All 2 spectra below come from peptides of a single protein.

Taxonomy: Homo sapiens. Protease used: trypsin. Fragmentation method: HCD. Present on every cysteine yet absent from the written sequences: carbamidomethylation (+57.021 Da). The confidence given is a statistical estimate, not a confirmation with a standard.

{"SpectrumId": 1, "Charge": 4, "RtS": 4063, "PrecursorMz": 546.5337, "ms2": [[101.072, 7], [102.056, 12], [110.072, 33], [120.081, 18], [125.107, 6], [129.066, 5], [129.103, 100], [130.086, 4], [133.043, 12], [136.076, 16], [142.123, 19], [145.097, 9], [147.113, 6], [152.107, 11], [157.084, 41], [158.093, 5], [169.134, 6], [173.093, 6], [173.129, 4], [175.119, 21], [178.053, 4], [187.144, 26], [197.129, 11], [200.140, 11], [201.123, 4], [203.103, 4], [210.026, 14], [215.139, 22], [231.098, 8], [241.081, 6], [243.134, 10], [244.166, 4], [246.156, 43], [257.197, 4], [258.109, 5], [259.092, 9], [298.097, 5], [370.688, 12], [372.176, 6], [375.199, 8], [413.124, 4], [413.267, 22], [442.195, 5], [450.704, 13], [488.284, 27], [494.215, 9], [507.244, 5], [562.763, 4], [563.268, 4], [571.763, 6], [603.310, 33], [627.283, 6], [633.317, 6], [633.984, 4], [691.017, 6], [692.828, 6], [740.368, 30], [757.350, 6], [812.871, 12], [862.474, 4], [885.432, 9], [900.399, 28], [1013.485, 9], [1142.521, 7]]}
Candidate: LTAKKQELEEICHDLEAR - high, 99%
Peak assignments: 175.119 y1, 246.156 y2, 375.199 y3, 488.284 y4, 603.310 y5, 740.368 y6, 370.688 y6²⁺, 900.399 y7, 450.704 y7²⁺, 1013.485 y8, 507.244 y8²⁺, 1142.521 y9, 571.763 y9²⁺, 692.828 y11²⁺, 757.350 y12²⁺, 885.432 y14²⁺, 633.317 y15³⁺, 215.139 b2, 158.093 y1-NH3, 442.195 y7-NH3²⁺, 562.763 y9-H2O²⁺, 627.283 y10-H2O²⁺, 812.871 y13-NH3²⁺, 197.129 b2-H2O, 187.144 a2, 145.097 TA-CO internal, 173.093 TA internal, 200.140 AK internal, 231.098 EE-CO internal, 241.081 EE-H2O internal, 243.134 EL internal, 257.197 KK internal, 258.109 QE internal, 259.092 EE internal, 298.097 CH internal, 372.176 ELE internal, 413.124 CHD internal, 101.072 imm Q, 102.056 imm E, 110.072 imm H, 133.043 imm C(cam), 563.268 y9-H2O²⁺+i

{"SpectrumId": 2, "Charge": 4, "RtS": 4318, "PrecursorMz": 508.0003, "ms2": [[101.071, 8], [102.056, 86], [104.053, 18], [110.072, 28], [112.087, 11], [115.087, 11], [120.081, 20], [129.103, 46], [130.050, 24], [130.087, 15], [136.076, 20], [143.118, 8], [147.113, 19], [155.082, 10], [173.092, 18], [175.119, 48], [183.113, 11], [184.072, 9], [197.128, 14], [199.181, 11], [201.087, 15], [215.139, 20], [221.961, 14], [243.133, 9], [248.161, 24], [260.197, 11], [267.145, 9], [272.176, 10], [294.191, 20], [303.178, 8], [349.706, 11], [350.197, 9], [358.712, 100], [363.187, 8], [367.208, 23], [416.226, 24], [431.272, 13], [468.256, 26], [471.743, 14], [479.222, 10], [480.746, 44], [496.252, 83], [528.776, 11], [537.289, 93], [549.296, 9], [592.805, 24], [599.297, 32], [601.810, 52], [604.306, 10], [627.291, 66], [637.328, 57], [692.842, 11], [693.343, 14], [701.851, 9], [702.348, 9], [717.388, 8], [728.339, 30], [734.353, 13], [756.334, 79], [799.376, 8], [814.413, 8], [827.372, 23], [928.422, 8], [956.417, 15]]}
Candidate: [-17.0265]-QVREMEAELEDERKQR - high, 99%
Peak assignments: 175.119 y1, 303.178 y2, 431.272 y3, 294.191 y4²⁺, 358.712 y5²⁺, 416.226 y6²⁺, 480.746 y7²⁺, 537.289 y8²⁺, 601.810 y9²⁺, 637.328 y10²⁺, 701.851 y11²⁺, 367.208 b3, 496.252 b4, 627.291 b5, 756.334 b6, 827.372 b7, 956.417 b8, 349.706 y5-H2O²⁺, 350.197 y5-NH3²⁺, 814.413 y6-NH3, 471.743 y7-H2O²⁺, 528.776 y8-NH3²⁺, 592.805 y9-H2O²⁺, 692.842 y11-H2O²⁺, 693.343 y11-NH3²⁺, 479.222 b4-NH3, 183.113 a2, 468.256 a4, 599.297 a5, 728.339 a6, 799.376 a7, 928.422 a8, 173.092 EA-CO internal, 201.087 EA internal, 215.139 EL-CO internal, 243.133 EL internal, 101.071 imm Q, 102.056 imm E, 104.053 imm M, 112.087 imm R-NH3, 702.348 y11²⁺+i

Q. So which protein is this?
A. Myosin-9 (MYH9, P35579).